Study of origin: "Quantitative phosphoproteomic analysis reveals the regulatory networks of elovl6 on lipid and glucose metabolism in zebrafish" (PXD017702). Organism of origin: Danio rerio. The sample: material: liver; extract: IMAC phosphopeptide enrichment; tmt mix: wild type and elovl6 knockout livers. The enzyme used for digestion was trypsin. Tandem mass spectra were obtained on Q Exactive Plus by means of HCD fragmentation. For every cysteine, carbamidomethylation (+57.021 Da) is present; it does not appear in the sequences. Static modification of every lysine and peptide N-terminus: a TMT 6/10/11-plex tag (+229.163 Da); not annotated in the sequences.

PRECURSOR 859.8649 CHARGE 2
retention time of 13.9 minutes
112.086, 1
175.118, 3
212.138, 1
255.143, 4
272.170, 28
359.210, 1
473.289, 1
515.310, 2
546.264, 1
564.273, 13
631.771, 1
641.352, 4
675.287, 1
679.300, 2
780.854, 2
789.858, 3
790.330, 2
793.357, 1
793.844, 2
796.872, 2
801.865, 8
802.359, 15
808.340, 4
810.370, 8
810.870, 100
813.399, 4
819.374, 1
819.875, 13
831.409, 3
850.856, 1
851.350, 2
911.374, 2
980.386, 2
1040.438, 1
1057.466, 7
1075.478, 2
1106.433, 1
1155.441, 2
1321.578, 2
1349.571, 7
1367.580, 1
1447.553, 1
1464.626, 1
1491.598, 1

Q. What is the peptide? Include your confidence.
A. ERGS(+79.97)GDEDYEPR (0.99)

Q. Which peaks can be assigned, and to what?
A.
175.118	y1
272.170	y2
564.273	y4
679.300	y5
808.340	y6
980.386	y8
359.210	b1
515.310	b2
911.374	b6
1155.441	b8
1447.553	b10
255.143	y2-17
546.264	y4-18
790.330	y6-18
1106.433	y10-98
631.771	y11-98^2+
641.352	b4-98
813.399	b6-98
1057.466	b8-98
1349.571	b10-98
675.287	b10-98^2+
810.870	p-98^2+
850.856	p-18^2+
851.350	p-17^2+
112.086	Imm-R-17

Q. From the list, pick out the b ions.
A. b1, b2, b6, b8 and b10.